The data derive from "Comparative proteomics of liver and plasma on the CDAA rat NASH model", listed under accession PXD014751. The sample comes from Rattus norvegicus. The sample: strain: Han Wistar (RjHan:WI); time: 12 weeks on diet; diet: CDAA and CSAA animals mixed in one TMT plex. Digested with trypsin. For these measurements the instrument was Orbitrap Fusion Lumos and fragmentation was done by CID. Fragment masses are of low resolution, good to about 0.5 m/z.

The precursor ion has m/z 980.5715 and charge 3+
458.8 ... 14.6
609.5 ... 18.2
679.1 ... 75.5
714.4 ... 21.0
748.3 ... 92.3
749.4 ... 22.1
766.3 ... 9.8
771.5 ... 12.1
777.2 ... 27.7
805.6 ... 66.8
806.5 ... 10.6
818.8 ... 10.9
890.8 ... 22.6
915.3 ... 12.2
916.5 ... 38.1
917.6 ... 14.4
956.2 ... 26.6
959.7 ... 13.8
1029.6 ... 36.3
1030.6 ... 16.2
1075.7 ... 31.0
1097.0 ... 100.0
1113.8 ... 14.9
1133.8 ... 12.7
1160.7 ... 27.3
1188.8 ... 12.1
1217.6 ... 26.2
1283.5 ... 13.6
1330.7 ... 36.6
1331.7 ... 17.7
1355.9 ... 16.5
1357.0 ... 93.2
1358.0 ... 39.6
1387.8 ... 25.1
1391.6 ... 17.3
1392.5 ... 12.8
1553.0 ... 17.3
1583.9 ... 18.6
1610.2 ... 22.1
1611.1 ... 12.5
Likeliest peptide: (+229.16)-VSGC(+57.02)DPAIMGIGPVPAITGALK(+229.16)K(+229.16) 99%
PTMs: a TMT 6/10/11-plex tag on the N-terminus, carbamidomethylation on C4, a TMT 6/10/11-plex tag on K22 and a TMT 6/10/11-plex tag on K23 | Molecular formula: C123[13C]12H230N29[15N]3O35S2 | Precursor error: -1.0 ppm | Share of listed intensity explained: 84% | Cleavages seen: 10 of 22 | Protein match: 3-ketoacyl-CoA thiolase, mitochondrial (Acaa2, P13437) | Position in protein: 284-306 | Protein's organism: Rattus norvegicus | Measured neutral mass: 2938.693 Da
Identified fragments: 458.8 b7++, 609.5 b10++, 679.1 y9++, 748.3 b5, 749.4 b5 iso1, 777.2 y11++, 805.6 y12++, 890.8 y14++, 916.5 b7, 917.6 b7 iso1, 956.2 y15++, 1029.6 b8, 1030.6 b8 iso1, 1075.7 y6, 1097.0 y18++, 1160.7 b9, 1188.8 y7, 1217.6 b10, 1330.7 b11, 1331.7 b11 iso1, 1357.0 y9, 1358.0 y9 iso1, 1387.8 b12, 1553.0 y11, 1583.9 b14, 1610.2 y12, 1611.1 y12 iso1